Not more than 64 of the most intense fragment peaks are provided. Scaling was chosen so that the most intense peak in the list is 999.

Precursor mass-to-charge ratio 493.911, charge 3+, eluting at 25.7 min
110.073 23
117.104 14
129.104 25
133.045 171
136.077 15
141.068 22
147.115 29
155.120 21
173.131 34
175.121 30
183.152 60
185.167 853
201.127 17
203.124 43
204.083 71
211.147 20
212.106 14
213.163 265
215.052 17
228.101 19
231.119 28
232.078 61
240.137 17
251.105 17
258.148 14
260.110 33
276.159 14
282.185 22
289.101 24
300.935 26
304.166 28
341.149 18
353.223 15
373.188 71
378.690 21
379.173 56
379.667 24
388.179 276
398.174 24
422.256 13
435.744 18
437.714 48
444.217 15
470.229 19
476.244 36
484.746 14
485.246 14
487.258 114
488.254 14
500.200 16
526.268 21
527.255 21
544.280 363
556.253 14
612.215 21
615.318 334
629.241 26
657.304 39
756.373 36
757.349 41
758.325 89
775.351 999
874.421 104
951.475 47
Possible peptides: none found

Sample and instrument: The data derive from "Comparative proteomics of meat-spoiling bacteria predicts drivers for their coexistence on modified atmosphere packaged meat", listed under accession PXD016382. Sample details: material: bacterial cells; medium: meat simulation medium; time: exponential growth phase. Proteins were subjected to digestion with trypsin. Mass spectrometer Q Exactive HF-X, fragmentation HCD.